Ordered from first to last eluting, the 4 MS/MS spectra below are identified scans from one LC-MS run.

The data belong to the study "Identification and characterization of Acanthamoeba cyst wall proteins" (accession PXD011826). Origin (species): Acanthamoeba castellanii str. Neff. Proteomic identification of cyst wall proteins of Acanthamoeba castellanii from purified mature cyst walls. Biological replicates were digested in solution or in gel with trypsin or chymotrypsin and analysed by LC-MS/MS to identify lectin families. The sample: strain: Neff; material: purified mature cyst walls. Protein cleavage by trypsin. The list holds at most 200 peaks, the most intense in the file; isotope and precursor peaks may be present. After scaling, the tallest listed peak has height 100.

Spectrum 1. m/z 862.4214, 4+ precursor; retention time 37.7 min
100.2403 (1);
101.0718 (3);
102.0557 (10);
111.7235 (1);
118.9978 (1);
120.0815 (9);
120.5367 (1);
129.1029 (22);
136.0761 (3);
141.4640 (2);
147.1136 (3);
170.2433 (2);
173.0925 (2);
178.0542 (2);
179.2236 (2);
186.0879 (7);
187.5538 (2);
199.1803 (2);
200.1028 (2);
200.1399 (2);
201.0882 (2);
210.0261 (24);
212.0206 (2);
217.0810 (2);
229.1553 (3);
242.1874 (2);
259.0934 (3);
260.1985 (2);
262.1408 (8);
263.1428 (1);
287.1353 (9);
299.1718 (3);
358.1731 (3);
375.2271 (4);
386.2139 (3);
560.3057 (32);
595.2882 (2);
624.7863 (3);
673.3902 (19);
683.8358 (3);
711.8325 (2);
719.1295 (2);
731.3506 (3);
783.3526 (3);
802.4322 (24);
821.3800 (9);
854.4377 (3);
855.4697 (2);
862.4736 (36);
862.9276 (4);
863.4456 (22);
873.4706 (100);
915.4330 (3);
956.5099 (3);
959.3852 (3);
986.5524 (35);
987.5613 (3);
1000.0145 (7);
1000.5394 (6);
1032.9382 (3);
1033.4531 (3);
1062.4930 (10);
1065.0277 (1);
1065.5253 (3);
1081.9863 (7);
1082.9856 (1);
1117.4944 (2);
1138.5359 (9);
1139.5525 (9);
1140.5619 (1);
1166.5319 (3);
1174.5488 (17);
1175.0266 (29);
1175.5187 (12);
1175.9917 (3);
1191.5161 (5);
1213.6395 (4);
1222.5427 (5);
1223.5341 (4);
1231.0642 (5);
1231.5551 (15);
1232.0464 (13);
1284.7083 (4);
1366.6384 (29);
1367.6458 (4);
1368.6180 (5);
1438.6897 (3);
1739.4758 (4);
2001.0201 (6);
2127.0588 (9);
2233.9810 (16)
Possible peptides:
- IKSGETDTTEEGAEDDEQKVANLIAELGQLDK [99%]
Explained intensity: 52% | Protein: E1 ubiquitin-activating enzyme (ACA1_261410, L8GHQ6) | Species: Acanthamoeba castellanii
Peak identities: Imm-Q 101.0718, Imm-E 102.0557, y1-H2O 129.1029, y1 147.1136, internal AE-CO 173.0925, internal AN 186.0879, internal AE 201.0882, internal TD 217.0810, b2 242.1874, internal EE 259.0934, y2 262.1408, y2 isotope 263.1428, internal ANL 299.1718, y3 375.2271, y5 560.3057, b12++ 624.7863, y6 673.3902, b7 731.3506, b22+++ 783.3526, y7 802.4322, y8-H2O 855.4697, y8 873.4706, b9-H2O 915.4330, b18-H2O++ 959.3852, y9 986.5524, y9 isotope 987.5613, y18++ 1000.0145, b10 1062.4930, b20++ 1081.9863, b21++ 1117.4944, b23-NH3++ 1222.5427, b23++ 1231.0642, b12-NH3 1231.5551, y12 1284.7083, b21 2233.9810

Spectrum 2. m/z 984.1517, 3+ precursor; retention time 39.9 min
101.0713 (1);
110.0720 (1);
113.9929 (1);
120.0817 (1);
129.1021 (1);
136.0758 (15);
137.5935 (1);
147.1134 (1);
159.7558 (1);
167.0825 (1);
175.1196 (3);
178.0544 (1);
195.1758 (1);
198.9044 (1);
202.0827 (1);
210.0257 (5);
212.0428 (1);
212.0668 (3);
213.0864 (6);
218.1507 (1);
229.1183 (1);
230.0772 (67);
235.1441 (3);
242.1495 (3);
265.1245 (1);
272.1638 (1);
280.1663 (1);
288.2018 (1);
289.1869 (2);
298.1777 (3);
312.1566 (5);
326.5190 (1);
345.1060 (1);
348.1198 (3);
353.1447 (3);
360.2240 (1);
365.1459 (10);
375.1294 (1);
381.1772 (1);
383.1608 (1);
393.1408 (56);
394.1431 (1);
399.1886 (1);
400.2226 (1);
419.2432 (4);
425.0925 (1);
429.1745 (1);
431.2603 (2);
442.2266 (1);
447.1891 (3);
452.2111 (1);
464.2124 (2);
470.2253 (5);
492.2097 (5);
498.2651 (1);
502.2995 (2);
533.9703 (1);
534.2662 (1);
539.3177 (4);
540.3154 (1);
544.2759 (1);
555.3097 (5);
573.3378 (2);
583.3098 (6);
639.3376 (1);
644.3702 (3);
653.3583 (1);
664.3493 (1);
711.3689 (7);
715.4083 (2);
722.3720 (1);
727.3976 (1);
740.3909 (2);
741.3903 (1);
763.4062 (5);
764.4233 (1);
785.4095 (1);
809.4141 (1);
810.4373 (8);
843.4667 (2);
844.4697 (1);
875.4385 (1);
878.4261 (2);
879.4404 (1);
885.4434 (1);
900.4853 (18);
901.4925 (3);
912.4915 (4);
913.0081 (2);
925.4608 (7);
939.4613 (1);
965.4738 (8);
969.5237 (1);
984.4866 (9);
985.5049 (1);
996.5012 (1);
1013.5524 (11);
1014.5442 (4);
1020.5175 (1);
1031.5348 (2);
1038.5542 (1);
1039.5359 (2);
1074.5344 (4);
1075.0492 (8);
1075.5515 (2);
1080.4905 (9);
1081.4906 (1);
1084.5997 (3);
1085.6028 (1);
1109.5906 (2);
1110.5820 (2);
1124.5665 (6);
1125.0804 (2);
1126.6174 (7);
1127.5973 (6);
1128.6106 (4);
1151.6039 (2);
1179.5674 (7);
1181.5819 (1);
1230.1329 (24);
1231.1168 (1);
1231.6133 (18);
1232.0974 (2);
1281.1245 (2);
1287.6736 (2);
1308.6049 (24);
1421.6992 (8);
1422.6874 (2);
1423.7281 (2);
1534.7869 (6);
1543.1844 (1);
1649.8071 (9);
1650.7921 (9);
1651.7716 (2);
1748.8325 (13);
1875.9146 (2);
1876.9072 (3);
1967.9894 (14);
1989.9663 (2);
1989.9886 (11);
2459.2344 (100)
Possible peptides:
- DNYVPDVSALQVDLIEVDSDTKDMLR [99%]
Explained intensity: 62% | Protein: Ribosomal protein S17, putative (ACA1_181970, L8HA34) | Species: Acanthamoeba castellanii
Peak identities: Imm-Q 101.0713, Imm-Y 136.0758, y1 175.1196, a2 202.0827, b2-H2O 212.0668, internal PD 213.0864, internal DL 229.1183, b2 230.0772, internal LQ 242.1495, y2 288.2018, internal VPD 312.1566, a3 365.1459, b3-H2O 375.1294, b3 393.1408, b3 isotope 394.1431, internal PDVS 399.1886, y3 419.2432, a4 464.2124, internal PDVSA 470.2253, b4 492.2097, y4 534.2662, internal PDVSAL 583.3098, y6 763.4062, y7 878.4261, y8 965.4738, y19++ 1074.5344, y9 1080.4905, y9 isotope 1081.4906, y10 1179.5674, y21++ 1181.5819, y22++ 1230.1329, y11 1308.6049, y12 1421.6992, y13 1534.7869, y14 1649.8071, y16 1876.9072, b18-H2O 1967.9894, y17 1989.9886, y22 2459.2344
Likely interfering peptide: AENKTIQDIIPSLLQNSALGQAAAAAAAAK, 3+, precursor 983.87. Ions: y1 147.1134, y2 218.1507, y3 289.1869, y4 360.2240, y5 431.2603, y6 502.2995, b5 544.2759, y7 573.3378, y8 644.3702, y9 715.4083, y10 843.4667, y11 900.4853, b10 1126.6174

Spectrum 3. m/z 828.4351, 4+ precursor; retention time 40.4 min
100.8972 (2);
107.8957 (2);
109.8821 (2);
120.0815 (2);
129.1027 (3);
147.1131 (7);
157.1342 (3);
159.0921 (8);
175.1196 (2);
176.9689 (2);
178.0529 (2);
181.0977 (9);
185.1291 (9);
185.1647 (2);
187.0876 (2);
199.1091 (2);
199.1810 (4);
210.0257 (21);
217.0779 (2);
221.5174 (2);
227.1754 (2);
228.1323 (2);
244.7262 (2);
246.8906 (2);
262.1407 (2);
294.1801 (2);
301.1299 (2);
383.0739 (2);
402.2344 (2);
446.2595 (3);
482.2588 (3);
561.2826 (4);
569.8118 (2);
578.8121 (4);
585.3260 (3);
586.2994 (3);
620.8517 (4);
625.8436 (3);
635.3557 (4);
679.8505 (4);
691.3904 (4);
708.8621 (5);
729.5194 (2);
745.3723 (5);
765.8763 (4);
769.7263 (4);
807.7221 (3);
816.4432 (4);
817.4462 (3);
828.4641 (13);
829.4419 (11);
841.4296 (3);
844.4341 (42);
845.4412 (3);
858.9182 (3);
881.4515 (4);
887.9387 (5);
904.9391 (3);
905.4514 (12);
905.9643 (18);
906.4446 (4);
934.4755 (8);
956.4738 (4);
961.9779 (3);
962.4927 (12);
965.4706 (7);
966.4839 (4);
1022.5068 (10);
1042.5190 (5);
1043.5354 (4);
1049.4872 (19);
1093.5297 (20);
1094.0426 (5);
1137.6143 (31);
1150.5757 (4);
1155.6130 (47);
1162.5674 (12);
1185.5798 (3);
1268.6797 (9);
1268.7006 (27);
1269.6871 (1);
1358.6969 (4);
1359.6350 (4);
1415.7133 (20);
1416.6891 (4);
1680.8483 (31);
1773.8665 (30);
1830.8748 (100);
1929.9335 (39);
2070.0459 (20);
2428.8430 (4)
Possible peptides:
- SLRDC[Carbamidomethyl]IVPTLLLVGGWDGPVIDMNKDALDK [99%]
Explained intensity: 62% | Protein: Phosphoribosyltransferase (ACA1_155760, L8H1J0) | Species: Acanthamoeba castellanii
Peak identities: y1-H2O 129.1027, y1 147.1131, internal AL-CO 157.1342, Imm-W 159.0921, internal PT-H2O 181.0977, internal AL 185.1291, internal PT 199.1091, internal LL-CO 199.1810, internal LL 227.1754, y2 262.1407, internal GGW 301.1299, y4 446.2595, y5 561.2826, b11-H2O++ 625.8436, y12++ 679.8505, b12++ 691.3904, b6 745.3723, y14++ 765.8763, a7 816.4432, a7 isotope 817.4462, b7 844.4341, b7 isotope 845.4412, y15++ 858.9182, y8 934.4755, y18-H2O++ 956.4738, y18++ 965.4706, b9 1042.5190, y9 1049.4872, b10-H2O 1137.6143, b10 1155.6130, y10 1162.5674, b11 1268.7006, y12 1358.6969, y13 1415.7133, y16 1773.8665, y17 1830.8748, y18 1929.9335

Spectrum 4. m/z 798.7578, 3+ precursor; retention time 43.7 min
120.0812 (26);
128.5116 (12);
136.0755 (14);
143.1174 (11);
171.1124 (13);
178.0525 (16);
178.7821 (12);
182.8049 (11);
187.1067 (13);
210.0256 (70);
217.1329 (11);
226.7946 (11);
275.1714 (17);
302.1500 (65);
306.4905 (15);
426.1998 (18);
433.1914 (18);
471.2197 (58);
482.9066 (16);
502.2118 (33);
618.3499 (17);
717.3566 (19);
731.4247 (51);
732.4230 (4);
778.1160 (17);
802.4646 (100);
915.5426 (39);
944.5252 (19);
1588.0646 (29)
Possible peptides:
- ADANVFVSPYSVGTALALTLEGAK [90%]
Explained intensity: 47% | Protein: Serpin (Serine proteinase inhibitor) superfamily protein (ACA1_382620, L8GV22) | Species: Acanthamoeba castellanii
Peak identities: Imm-F 120.0812, Imm-Y 136.0755, internal VS 187.1067, y3 275.1714, b5 471.2197, y6 618.3499, b7 717.3566, y7 731.4247, y7 isotope 732.4230, y8 802.4646, y9 915.5426